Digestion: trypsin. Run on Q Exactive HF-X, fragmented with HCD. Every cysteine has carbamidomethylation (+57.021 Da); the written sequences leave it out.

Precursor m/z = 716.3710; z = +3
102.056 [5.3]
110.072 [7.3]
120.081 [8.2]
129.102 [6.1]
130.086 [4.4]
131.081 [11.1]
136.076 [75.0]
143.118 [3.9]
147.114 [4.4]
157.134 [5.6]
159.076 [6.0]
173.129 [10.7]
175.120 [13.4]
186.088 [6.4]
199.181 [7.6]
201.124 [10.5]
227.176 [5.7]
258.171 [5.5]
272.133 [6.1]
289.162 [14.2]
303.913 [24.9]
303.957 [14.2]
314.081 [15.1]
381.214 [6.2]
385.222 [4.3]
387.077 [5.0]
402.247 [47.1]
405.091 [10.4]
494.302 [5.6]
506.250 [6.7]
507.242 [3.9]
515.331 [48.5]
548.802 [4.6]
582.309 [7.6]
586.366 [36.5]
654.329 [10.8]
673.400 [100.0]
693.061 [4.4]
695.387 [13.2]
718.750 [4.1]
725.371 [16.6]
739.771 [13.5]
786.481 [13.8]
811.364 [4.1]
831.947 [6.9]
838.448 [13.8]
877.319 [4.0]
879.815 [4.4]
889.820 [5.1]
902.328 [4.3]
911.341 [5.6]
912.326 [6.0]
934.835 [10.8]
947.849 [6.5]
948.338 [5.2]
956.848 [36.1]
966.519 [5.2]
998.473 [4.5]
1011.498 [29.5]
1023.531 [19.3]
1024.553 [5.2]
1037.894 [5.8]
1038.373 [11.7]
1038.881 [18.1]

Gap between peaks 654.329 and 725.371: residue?
Peak-to-peak difference 71.042; matches alanine (A), residue mass 71.037.

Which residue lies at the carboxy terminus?
K, that is, lysine.

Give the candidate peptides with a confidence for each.
SLLHMISNDIGQLACLYAK
How sure: very high, 99%

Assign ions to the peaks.
immonium H at 110.07, y1-H2O at 129.10, y1-NH3 at 130.09, immonium Y at 136.08, y1 at 147.11, a2 at 173.13, b2 at 201.12, y3 at 381.21, y4 at 494.30, b9++ at 506.25, b5 at 582.31, y5 at 654.33, b6 at 695.39, y6 at 725.37, y7 at 838.45, y8 at 966.52, b9 at 1011.50, y9 at 1023.53

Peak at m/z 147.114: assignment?
Peak m/z 147.114 -> y1: the last residue (K), charge 1+.

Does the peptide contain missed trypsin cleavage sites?
The peptide contains none.